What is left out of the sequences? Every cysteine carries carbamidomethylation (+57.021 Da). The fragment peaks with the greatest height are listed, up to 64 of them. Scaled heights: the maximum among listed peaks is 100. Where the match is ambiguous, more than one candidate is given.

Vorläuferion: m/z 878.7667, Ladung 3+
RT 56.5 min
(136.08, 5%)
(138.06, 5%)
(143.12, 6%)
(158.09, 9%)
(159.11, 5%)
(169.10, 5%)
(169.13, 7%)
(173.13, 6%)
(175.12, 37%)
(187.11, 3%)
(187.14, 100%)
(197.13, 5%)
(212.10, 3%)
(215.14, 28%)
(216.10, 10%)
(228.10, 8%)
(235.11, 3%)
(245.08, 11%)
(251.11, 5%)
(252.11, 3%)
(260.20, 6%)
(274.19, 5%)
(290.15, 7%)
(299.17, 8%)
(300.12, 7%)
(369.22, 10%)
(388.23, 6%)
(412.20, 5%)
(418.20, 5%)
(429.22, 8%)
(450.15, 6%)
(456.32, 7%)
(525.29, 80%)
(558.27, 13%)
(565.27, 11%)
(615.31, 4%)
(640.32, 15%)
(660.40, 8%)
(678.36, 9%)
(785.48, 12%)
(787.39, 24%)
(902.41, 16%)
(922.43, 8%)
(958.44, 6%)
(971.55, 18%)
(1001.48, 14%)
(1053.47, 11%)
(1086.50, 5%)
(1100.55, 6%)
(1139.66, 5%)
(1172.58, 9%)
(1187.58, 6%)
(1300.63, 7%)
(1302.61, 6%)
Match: TILDDLRTEDQFSVVDFN(deam)HNVR
Estimated confidence: 98%
Elemental formula: C114H176N32O40
Calculated mass: 2633.2722 Da
Precursor mass error: +2.3 ppm
Organism: Equus caballus
Residues the ladder does not order: T1-I2, L3-D10
Labelled peaks: 175.12 (y(1)), 274.19 (y(2)), 388.23 (y(3)), 525.29 (y(4)), 640.32 (y(5)), 787.39 (y(6)), 902.41 (y(7)), 1001.48 (y(8)), 1100.55 (y(9)), 1187.58 (y(10)), 215.14 (b(2)), 1172.58 (b(10)), 1300.63 (b(11)), 158.09 (y(1)-NH3), 197.13 (b(2)-H2O), 187.14 (a(2)), 159.11 (SV-CO internal), 169.10 (SV-H2O internal), 187.11 (SV internal), 235.11 (FS internal), 245.08 (ED internal), 252.11 (HN internal)

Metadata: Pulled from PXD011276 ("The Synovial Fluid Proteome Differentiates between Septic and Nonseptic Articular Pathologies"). Species: Equus caballus. Sample conditions: material: synovial fluid; health: osteochondrosis; extract: ProteoMiner low-abundance protein enrichment, on-bead tryptic digest. Proteins were digested with trypsin. Instrument | Q Exactive.